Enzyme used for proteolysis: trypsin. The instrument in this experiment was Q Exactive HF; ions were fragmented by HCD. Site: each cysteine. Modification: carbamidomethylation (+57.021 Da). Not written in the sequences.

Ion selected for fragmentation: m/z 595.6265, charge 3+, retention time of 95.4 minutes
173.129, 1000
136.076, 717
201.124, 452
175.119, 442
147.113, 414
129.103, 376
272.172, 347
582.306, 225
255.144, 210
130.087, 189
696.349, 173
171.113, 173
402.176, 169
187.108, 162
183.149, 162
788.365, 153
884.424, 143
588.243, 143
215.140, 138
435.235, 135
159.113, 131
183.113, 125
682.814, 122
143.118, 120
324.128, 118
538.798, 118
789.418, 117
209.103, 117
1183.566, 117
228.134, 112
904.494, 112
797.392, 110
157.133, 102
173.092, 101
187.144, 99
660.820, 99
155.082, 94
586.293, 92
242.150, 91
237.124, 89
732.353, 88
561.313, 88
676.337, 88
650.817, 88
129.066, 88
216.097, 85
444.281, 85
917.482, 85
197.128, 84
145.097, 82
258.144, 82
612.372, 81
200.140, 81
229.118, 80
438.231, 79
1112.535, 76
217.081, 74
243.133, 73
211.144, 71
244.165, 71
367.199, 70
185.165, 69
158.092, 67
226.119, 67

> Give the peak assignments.
175.119 y1
272.172 y2
435.235 y3
582.306 y4
696.349 y5
797.392 y6
884.424 y7
1112.535 y9
1183.566 y10
660.820 y11^2
201.124 b2
788.365 b7
158.092 y1-NH3
255.144 y2-NH3
183.113 b2-H2O
173.129 a2
209.103 internal HA
216.097 internal TN
229.118 internal DI
324.128 internal HAD
402.176 internal TYH
136.076 imm(Y)

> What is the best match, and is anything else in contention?
- TVTYHADISTNFYPR | 99%

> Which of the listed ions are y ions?
y1, y2, y3, y4, y5, y6, y7, y9, y10 and y11.

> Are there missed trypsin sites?
Missed cleavages: none.

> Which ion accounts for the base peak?
That's a2 at m/z 173.129, in other words the first 2 residues (TV), charge 1+, minus CO.